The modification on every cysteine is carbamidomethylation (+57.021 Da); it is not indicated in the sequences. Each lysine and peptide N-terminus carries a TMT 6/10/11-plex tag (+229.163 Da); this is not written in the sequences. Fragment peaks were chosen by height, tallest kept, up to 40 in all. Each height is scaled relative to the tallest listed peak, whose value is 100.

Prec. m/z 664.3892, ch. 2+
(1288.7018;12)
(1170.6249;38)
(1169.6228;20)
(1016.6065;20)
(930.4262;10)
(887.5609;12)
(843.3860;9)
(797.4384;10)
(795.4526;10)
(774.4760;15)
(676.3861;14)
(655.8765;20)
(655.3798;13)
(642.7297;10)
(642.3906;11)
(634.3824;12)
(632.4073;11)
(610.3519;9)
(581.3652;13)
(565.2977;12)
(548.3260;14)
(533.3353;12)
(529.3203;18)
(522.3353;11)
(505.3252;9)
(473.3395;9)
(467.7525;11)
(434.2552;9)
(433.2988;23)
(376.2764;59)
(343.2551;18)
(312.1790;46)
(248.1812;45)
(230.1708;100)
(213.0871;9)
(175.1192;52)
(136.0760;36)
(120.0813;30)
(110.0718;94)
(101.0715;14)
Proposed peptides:
* GFVVAAIEHR (high)
Modified residues: only the fixed ones
Formula: C58[13C]4H99N16[15N]O15
Mass error: +2.1 ppm
Backbone bonds with an ion: 7 of 9
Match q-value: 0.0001
Measured neutral mass: 1326.764 Da
Explained peaks: 110.0718 Imm-H, 120.0813 Imm-F, 175.1192 y1, 230.1708 cleaved tag, 312.1790 y2, 434.2552 b2, 533.3353 b3, 632.4073 b4, 655.3798 precursor-H2O++, 655.8765 precursor-NH3++, 774.4760 b6, 795.4526 y7, 887.5609 b7, 1016.6065 b8

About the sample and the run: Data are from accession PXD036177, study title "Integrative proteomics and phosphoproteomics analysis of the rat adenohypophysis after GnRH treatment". Taxonomy: Rattus norvegicus. Protein cleavage by trypsin. Instrument = Q Exactive HF; fragmentation = HCD.